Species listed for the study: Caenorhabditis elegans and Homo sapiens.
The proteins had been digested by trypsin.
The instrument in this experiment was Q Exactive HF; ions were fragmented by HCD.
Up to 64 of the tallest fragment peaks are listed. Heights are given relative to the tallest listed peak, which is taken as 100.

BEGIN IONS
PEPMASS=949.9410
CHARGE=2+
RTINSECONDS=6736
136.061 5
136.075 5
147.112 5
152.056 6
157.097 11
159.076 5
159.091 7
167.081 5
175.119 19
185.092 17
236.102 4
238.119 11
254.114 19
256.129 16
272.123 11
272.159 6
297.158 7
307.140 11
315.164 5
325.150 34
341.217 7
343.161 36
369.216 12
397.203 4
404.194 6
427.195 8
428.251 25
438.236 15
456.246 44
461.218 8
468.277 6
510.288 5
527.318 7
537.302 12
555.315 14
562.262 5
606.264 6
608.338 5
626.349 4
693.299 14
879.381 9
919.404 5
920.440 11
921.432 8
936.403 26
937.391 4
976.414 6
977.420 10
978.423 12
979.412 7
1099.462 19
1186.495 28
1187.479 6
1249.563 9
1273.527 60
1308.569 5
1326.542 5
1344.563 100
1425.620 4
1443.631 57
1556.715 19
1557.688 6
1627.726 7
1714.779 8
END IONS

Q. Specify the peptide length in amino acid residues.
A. It has 18 residues.

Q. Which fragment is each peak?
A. 175.119: y1, 606.264: y5, 693.299: y6, 879.381: y7, 936.403: y8, 1099.462: y9, 1186.495: y10, 1273.527: y11, 1344.563: y12, 1443.631: y13, 1556.715: y14, 1714.779: y16, 185.092: b2, 272.123: b3, 343.161: b4, 456.246: b5, 555.315: b6, 626.349: b7, 1326.542: y12-H2O, 1425.620: y13-H2O, 167.081: b2-H2O, 254.114: b3-H2O, 325.150: b4-H2O, 438.236: b5-H2O, 537.302: b6-H2O, 608.338: b7-H2O, 157.097: a2, 315.164: a4, 428.251: a5, 527.318: a6, 159.076: int(SA), 238.119: int(PSA-H2O), 256.129: int(PSA), 272.159: int(SAL), 369.216: int(PSAL), 136.075: immonium Y, 159.091: immonium W

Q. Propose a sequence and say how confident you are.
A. SPSALVASSYGWSGNMER, confident

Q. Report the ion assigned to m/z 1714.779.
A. For m/z 1714.779, the assignment is y16: the last 16 residues (SALVASSYGWSGNMER), charge 1+.

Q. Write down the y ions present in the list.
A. y1, y5, y6, y7, y8, y9, y10, y11, y12, y13, y14 and y16.

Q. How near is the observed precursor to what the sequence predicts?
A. Computed m/z 949.9387, giving +2.4 ppm error.